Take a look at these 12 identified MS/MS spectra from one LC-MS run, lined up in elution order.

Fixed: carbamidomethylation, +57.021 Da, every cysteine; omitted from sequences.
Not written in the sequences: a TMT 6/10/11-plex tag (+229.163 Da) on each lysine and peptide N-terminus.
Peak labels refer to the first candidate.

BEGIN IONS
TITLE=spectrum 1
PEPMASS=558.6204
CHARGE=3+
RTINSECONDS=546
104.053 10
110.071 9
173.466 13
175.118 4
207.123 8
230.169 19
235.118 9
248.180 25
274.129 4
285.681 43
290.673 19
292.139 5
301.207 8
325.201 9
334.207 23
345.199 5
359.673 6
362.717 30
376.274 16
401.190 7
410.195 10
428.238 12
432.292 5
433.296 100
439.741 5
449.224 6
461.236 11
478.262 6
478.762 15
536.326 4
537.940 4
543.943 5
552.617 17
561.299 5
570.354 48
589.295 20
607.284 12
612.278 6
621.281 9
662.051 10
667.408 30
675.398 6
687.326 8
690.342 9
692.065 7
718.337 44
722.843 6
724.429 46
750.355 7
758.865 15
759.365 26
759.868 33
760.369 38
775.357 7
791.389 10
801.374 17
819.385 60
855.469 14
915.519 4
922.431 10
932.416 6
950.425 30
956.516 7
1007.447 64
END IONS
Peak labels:
y1 376.274
y2 433.296
y3 570.354
y3^2 285.681
y4 667.408
y4^2 334.207
y5 724.429
y5^2 362.717
y6 855.469
y6^2 428.238
y7 956.516
y7^2 478.762
y10^2 687.326
b1 301.207
b2 461.236
b3 589.295
b4 718.337
b5 819.385
b6 950.425
b7 1007.447
b9^2 621.281
b5-18 801.374
b6-18 932.416
b9-18^2 612.278
a3 561.299
a4 690.342
a5 791.389
a6 922.431
p-18^3 552.617
int(PH-28) 207.123
int(PH) 235.118
int(GPH) 292.139
imm(M) 104.053
imm(H) 110.071
whole tag 230.169
Putative peptide: ACQETMGPHGK (very strong)
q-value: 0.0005
Source protein: Peptidase S33 tripeptidyl aminopeptidase-like C-terminal domain-containing protein (CTHT_0019240, G0S310)
Protein positions: 191-201

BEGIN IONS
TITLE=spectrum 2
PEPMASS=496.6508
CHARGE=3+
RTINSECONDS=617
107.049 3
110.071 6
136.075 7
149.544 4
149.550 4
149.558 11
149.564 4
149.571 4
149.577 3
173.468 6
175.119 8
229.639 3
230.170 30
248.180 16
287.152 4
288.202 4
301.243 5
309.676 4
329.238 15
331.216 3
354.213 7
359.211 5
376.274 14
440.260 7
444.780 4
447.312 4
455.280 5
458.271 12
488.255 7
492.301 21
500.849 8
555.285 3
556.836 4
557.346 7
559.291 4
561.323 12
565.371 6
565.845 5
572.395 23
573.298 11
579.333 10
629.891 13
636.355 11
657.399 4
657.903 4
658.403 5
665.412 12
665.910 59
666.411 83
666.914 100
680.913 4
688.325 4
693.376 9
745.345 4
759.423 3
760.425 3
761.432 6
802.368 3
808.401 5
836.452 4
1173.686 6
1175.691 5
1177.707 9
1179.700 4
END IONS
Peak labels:
y1 376.274
y3 572.395
y5^2 500.849
y6^2 565.371
b1 359.211
b2 488.255
b3 559.291
b6^2 556.836
a1 331.216
whole tag 230.170
Putative peptide: EEAKPVK (strong)
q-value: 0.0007
Source protein: Fe2OG dioxygenase domain-containing protein (CTHT_0047190, G0S9U3)
Protein positions: 814-820

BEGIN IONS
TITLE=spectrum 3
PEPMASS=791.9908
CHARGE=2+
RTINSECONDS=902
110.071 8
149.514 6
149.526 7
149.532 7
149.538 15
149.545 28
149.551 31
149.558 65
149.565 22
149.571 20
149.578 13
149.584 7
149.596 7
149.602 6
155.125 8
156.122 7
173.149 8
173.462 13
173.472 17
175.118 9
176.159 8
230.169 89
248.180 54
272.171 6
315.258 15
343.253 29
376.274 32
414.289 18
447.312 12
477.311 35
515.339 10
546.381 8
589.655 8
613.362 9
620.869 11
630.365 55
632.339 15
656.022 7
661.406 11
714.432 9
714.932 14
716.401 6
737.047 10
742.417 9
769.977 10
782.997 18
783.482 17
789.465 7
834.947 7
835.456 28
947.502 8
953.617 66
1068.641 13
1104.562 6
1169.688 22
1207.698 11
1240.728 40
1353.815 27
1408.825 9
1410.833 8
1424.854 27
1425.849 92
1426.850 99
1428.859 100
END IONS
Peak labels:
y1 376.274
y4 953.617
y4^2 477.311
y5 1068.641
y6 1169.688
y7 1240.728
y7^2 620.869
b1 343.253
b2 414.289
b3 515.339
b4 630.365
b7 1207.698
a1 315.258
p-17^2 783.482
whole tag 230.169
Putative peptide: LATDYGKK (very strong)
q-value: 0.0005
Source protein: Tubulin alpha chain (CTHT_0073290, G0SHT4)
Protein positions: 158-165

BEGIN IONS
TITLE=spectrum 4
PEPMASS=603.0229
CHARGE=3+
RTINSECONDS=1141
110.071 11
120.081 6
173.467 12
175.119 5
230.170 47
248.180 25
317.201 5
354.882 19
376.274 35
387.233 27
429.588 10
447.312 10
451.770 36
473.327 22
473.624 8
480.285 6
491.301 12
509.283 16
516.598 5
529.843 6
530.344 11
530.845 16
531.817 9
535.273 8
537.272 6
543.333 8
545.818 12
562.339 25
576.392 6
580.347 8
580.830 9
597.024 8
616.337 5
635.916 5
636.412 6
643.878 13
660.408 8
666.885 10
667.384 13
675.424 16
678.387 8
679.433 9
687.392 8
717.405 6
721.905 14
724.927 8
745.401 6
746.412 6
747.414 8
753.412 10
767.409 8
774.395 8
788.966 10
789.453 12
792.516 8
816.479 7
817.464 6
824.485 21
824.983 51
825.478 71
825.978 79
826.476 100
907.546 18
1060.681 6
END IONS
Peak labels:
y1 376.274
y3 576.392
y7^2 660.408
y8^2 724.927
b6^2 616.337
p-18^3 597.024
whole tag 230.170
Putative peptide: EEWKAESLK (strong)
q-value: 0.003
Source protein: Large ribosomal subunit protein uL18 (HT_0063640, G0SEG2)
Protein positions: 268-276

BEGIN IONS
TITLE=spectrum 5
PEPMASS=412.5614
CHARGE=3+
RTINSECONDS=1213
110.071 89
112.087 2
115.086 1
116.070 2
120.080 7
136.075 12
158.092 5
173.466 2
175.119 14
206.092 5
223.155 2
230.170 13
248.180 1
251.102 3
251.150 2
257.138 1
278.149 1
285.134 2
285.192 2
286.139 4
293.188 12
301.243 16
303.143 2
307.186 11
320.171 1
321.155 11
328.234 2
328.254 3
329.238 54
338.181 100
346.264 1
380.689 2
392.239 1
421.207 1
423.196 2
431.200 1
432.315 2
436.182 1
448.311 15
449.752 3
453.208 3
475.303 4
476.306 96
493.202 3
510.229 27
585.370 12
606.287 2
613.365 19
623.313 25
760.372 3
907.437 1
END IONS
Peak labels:
y1 175.119
y2 338.181
y3 453.208
y4 510.229
y5 623.313
y6 760.372
y6^2 380.689
y7 907.437
b1 329.238
b2 476.306
b3 613.365
b3^2 307.186
b5^2 392.239
b6^2 449.752
y1-17 158.092
y2-18 320.171
y2-17 321.155
y3-17 436.182
y4-17 493.202
y5-17 606.287
a1 301.243
a2 448.311
a3 585.370
int(HL-28) 223.155
int(HL) 251.150
int(FH-28) 257.138
int(FH) 285.134
int(LGD) 286.139
int(HLGD) 423.196
imm(H) 110.071
imm(R-17) 112.087
imm(F) 120.080
imm(Y) 136.075
whole tag 230.170
Putative peptide: VFHLGDYR (very strong)
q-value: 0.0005
Source protein: 6-phosphofructo-2-kinase/fructose-2, 6-bisphosphatase-like protein (CTHT_0028610, G0S7S1)
Protein positions: 76-83

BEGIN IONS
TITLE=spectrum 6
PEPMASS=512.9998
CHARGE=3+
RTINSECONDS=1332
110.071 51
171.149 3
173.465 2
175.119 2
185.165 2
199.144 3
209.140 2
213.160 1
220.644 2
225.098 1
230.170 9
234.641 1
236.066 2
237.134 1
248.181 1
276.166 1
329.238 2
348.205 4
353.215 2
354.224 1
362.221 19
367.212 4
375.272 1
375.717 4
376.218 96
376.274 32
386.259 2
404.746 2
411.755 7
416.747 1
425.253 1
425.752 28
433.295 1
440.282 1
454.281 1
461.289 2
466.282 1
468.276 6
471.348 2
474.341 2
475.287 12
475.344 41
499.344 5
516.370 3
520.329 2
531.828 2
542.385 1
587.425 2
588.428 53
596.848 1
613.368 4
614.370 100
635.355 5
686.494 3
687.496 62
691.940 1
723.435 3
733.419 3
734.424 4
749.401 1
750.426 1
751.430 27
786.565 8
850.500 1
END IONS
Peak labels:
y1 376.274
y2 475.344
y3 588.428
y4 687.496
y5 786.565
b1 329.238
b2 386.259
b3 499.344
b4 614.370
b5 751.430
b5^2 376.218
b6 850.500
b6^2 425.752
b7^2 475.287
b8^2 531.828
b5-18 733.419
b5-18^2 367.212
b6-18^2 416.747
b7-18^2 466.282
a3 471.348
a5 723.435
int(VV-28) 171.149
int(VL-28) 185.165
int(VV) 199.144
int(HV-28) 209.140
int(VL) 213.160
int(HV) 237.134
imm(H) 110.071
whole tag 230.170
Putative peptide: VGLDHVVLVK (very strong)
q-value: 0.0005
Source protein: 2-methylcitrate dehydratase-like protein (CTHT_0013170, G0S1D1)
Protein positions: 240-249

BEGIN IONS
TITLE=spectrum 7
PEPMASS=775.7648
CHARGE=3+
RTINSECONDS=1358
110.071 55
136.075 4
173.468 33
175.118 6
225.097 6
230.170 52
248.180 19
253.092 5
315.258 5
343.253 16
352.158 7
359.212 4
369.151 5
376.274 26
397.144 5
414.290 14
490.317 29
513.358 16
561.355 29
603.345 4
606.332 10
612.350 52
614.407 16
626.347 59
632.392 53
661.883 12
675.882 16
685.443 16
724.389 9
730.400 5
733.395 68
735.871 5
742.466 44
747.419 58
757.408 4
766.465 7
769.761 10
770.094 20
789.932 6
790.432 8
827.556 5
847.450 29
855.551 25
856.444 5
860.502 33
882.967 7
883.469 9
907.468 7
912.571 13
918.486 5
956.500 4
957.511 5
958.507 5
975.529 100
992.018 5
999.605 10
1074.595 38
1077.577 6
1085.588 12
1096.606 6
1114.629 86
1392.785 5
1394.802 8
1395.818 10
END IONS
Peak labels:
y1 376.274
y2 490.317
y3 561.355
y4 632.392
y5 747.419
y6 860.502
y7 975.529
y8 1074.595
y9^2 606.332
y12^2 735.871
y15^2 856.444
y17^2 956.500
y18^2 992.018
b1 343.253
b2 414.290
b3 513.358
b4 614.407
b5 685.443
b6 742.466
b7 855.551
b8 912.571
b9 999.605
b10 1114.629
b11^2 626.347
b12^2 675.882
b13^2 733.395
b14^2 789.932
b15^2 847.450
b16^2 882.967
b17^2 918.486
y7-18 957.511
y7-17 958.507
b13-18^2 724.389
a1 315.258
a7 827.556
p-18^3 769.761
p-17^3 770.094
int(DH-28) 225.097
int(DH) 253.092
int(DHV) 352.158
int(GSDH) 397.144
imm(H) 110.071
whole tag 230.170
b14^2 iso1 790.432
b16^2 iso1 883.469
Putative peptide: LAVTAGIGSDHVDLDAANK (very strong)
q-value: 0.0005
Source protein: Formate dehydrogenase (FDH, G0SGU4)
Protein positions: 88-106

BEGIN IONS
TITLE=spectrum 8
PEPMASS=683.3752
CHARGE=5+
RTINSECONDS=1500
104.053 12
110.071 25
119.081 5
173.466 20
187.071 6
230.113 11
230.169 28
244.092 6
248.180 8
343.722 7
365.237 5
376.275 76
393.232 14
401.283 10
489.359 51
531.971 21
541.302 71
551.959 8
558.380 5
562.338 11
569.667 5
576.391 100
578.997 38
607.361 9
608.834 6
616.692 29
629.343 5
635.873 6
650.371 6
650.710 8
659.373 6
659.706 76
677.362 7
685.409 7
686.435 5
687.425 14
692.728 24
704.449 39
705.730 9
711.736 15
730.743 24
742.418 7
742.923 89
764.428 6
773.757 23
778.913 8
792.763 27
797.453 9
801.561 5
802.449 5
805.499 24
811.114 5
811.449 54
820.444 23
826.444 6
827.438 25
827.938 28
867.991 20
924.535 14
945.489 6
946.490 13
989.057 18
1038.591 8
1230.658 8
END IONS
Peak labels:
y1 376.275
y2 489.359
y3 576.391
y4 704.449
y5 805.499
b3 801.561
b3^2 401.283
b7^2 607.361
b8^2 635.873
b9^2 685.409
b10^2 742.923
b11^2 811.449
b11^3 541.302
b12^2 867.991
b12^3 578.997
b13^2 924.535
b13^3 616.692
b14^2 989.057
b14^3 659.706
b15^2 1038.591
b15^3 692.728
b16^3 711.736
b17^3 730.743
b18^3 773.757
b19^3 792.763
b20^3 826.444
b23^3 946.490
y3-18 558.380
y4-18 686.435
y4-17 687.425
y4-18^2 343.722
b11-18^2 802.449
b20-17^2 1230.658
int(GE) 187.071
int(TQ) 230.113
int(GGE) 244.092
imm(M) 104.053
imm(H) 110.071
whole tag 230.169
Putative peptide: KLTPGEEGVDHIIEVGGEGTMTQSLK (very strong)
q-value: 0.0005
Source protein: Alcohol dehydrogenase-like protein (CTHT_0049370, G0SB93)
Protein positions: 230-255

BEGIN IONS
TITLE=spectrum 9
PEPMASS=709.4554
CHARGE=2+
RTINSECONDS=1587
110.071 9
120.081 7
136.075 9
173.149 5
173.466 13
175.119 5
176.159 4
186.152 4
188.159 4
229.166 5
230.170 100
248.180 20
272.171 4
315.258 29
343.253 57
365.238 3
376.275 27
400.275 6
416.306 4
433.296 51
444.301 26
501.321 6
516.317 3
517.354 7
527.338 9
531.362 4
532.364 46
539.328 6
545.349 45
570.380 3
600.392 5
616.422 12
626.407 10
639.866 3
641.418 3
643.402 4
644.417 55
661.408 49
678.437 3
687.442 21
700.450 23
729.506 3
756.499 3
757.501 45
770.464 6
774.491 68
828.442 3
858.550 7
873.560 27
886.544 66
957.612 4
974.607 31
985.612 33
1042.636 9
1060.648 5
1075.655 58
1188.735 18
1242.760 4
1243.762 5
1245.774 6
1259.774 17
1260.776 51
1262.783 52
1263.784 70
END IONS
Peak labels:
y1 376.275
y2 433.296
y3 532.364
y4 661.408
y5 774.491
y6 873.560
y7 974.607
y8 1075.655
b1 343.253
b2 444.301
b3 545.349
b4 644.417
b5 757.501
b6 886.544
b7 985.612
b8 1042.636
y4-18 643.402
b3-18 527.338
b4-18 626.407
a1 315.258
a2 416.306
a3 517.354
a4 616.422
a5 729.506
a6 858.550
a7 957.612
p-18^2 700.450
whole tag 230.170
Putative peptide: LTTVLEVGK (very strong)
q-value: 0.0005
Source protein: Putative signal recognition particle protein (CTHT_0006870, G0RYJ0)
Protein positions: 127-135

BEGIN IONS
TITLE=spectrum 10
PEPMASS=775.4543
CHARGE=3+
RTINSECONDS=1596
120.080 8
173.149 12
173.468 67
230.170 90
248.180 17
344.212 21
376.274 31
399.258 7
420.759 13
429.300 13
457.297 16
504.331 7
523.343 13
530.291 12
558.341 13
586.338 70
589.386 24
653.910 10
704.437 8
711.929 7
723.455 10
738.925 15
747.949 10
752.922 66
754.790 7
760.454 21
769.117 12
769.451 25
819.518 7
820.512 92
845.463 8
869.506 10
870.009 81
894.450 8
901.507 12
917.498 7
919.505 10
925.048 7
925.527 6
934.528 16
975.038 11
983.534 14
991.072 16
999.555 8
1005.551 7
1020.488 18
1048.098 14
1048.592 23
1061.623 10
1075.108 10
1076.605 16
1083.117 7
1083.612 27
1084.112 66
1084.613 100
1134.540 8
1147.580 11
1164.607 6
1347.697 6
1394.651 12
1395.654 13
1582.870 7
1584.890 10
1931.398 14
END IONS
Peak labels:
y1 376.274
y2 523.343
y4 723.455
y5 820.512
y6^2 589.386
y7^2 653.910
y8^2 704.437
y9^2 747.949
y11^2 870.009
y12^2 934.528
y13^2 991.072
b1 344.212
b2 457.297
b3 586.338
b6 917.498
b8 1147.580
b9^2 752.922
b12^2 901.507
b13^2 975.038
y12-18^2 925.527
a2 429.300
a3 558.341
p-18^3 769.451
int(PFSTEK) 919.505
imm(F) 120.080
whole tag 230.170
Putative peptide: NLEPFSTEKPSIFK (very strong)
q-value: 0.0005
Source protein: Protein HGH1 homolog (CTHT_0033160, G0S5J3)
Protein positions: 26-39

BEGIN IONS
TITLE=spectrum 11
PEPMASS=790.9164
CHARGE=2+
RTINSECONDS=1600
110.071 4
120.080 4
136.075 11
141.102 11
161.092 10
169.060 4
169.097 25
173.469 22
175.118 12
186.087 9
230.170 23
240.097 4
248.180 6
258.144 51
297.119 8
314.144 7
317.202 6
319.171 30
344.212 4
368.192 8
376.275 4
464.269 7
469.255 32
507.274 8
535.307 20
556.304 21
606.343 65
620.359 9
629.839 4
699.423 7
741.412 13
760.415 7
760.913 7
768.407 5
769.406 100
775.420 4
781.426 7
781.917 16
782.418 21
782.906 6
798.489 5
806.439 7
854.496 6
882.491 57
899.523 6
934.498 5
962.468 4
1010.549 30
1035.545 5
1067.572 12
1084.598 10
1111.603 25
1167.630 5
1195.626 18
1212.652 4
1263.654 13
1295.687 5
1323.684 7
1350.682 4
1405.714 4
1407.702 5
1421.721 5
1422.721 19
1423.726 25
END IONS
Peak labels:
y2 161.092
y3 258.144
b1 317.202
b2 464.269
b3 535.307
b4 606.343
b5 769.406
b6 882.491
b7 1010.549
b8 1067.572
b9 1195.626
b10 1323.684
y4-18 368.192
a5 741.412
a6 854.496
a9 1167.630
a10 1295.687
p-18^2 781.917
int(PA-28) 141.102
int(PA) 169.097
int(QG) 186.087
int(QGQ) 314.144
imm(F) 120.080
imm(Y) 136.075
whole tag 230.170
p-18^2 iso1 782.418
Putative peptide: SFAAYIQGQQPAA (very strong)
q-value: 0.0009
Source protein: Altered inheritance of mitochondria protein 24, mitochondrial (CTHT_0051310, G0SDC7)
Protein positions: 463-475

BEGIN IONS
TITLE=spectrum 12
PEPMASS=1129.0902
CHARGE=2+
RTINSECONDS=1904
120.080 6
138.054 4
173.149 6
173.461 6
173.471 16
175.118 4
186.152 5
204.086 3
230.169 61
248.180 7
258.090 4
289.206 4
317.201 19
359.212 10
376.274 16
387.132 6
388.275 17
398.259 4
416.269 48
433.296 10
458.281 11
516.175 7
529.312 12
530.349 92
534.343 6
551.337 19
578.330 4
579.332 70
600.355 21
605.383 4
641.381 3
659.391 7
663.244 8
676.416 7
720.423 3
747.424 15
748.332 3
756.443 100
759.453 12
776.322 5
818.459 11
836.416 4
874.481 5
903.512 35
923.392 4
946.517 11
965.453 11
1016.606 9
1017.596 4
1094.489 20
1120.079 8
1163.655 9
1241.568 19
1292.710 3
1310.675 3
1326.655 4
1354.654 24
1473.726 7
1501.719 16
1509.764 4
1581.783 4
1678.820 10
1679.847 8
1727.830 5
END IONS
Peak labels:
y1 376.274
y2 433.296
y3 530.349
y4 659.391
y5 756.443
y6 903.512
y8 1163.655
y9 1292.710
y11 1581.783
y12 1678.820
b1 317.201
b2 416.269
b3 579.332
b5 836.416
b6 965.453
b8 1241.568
b9 1354.654
b10 1501.719
y4-18 641.381
b2-18 398.259
a1 289.206
a2 388.275
a3 551.337
a9 1326.655
a10 1473.726
p-18^2 1120.079
int(PC) 258.090
int(PCE) 387.132
int(PCEE) 516.175
int(PCEEF) 663.244
int(PCEEFL) 776.322
imm(F) 120.080
whole tag 230.169
Putative peptide: SVYPCEEFLFPEPGK (strong)
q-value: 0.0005
Source protein: Probable aspartate--tRNA ligase, cytoplasmic (CTHT_0014660, G0S1S7)
Protein positions: 418-432

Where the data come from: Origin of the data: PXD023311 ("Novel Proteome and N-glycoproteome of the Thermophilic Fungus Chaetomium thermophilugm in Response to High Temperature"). The sample was taken from Thermochaetoides thermophila. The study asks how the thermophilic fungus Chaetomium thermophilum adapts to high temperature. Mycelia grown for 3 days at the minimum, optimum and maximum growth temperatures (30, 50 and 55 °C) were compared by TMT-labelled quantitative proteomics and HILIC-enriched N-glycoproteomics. Protein cleavage by trypsin. Instrument and fragmentation method: Q Exactive Plus, HCD.